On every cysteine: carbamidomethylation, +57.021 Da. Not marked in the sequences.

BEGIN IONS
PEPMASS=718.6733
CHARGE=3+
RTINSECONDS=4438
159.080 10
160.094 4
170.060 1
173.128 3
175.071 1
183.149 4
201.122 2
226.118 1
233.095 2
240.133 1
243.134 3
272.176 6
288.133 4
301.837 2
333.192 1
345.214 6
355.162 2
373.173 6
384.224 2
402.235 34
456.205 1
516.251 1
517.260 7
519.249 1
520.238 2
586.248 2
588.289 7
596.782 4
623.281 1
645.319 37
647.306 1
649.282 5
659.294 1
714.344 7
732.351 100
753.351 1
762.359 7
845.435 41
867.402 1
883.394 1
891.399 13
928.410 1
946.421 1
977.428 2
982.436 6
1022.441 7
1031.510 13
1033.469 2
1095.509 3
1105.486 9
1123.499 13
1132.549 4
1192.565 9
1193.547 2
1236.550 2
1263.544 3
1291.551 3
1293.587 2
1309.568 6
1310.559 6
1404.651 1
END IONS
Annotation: 173.128 [internal IS-CO], 201.122 [internal IS], 226.118 [b2-H2O], 233.095 [internal MT], 243.134 [internal EL], 288.133 [internal TW], 345.214 [y3], 355.162 [b3-H2O], 373.173 [b3], 384.224 [y4-H2O], 402.235 [y4], 516.251 [y10²⁺], 517.260 [y5], 520.238 [b4], 588.289 [y6], 645.319 [y7], 649.282 [b5], 714.344 [y8-H2O], 732.351 [y8], 762.359 [b6], 845.435 [y9], 891.399 [b7], 1022.441 [b8], 1031.510 [y10], 1105.486 [b9-H2O], 1123.499 [b9], 1132.549 [y11], 1291.551 [b10-H2O], 1309.568 [b10], 1404.651 [b11-H2O]
Peptide matches:
* DKEFELEMTWISGADGPTK - 0.99
Mods: none | Elemental formula: C95H144N22O33S | Backbone bonds with an ion: 14 of 18 | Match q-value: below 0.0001 | Neutral mass: 2152.998 Da

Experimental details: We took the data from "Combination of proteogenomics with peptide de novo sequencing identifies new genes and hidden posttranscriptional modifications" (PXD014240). The analysed material came from Sordaria macrospora. Peptides were generated by digestion with trypsin.